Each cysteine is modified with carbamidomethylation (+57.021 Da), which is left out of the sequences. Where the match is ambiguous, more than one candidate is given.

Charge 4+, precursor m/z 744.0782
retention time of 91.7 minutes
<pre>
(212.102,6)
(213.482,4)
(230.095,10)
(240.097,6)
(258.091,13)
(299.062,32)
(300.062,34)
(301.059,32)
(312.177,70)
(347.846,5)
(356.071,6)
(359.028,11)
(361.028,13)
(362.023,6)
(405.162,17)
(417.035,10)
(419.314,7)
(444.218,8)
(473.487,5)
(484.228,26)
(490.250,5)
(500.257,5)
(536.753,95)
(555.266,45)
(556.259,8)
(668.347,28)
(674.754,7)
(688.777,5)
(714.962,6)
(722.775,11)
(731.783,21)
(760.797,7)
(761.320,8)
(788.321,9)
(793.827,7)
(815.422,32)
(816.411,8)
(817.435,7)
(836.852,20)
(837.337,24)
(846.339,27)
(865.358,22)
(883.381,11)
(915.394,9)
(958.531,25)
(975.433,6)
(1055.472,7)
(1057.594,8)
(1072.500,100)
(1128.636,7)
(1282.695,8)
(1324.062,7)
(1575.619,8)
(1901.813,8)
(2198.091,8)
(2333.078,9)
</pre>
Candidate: ATGPPTECM[Oxidation]RDENESPIPCFLAGDHR
Reliability: 90%
Molecular formula: C122H189N37O44S3; Calculated mass: 2972.2851 Da; Error: -0.5 ppm; Protein match: Peroxidasin homolog (PXDN, Q92626); Position in protein: 952-977; Taxon: Homo sapiens
Labelled peaks: y2+ at 312.177 | y4+ at 484.228 | y5+ at 555.266 | y6+ at 668.347 | y7+ at 815.422 | y8+ at 975.433 | y9+ at 1072.500 | y9++ at 536.753 | y22++ at 1324.062 | y23+++ at 915.394 | b15++ at 846.339 | b17+ at 1901.813 | y9-NH3+ at 1055.472 | b3-H2O+ at 212.102 | b14-H2O++ at 793.827 | b15-H2O++ at 837.337 | internal PC-CO at 230.095 | internal PC at 258.091 | internal PCF at 405.162

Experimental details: Taxon: Homo sapiens. The sample: strain: OVCAR433; material: exosomes from cell culture; health: epithelial ovarian cancer; method: Q Exactive LC-MS/MS. These are HCD spectra.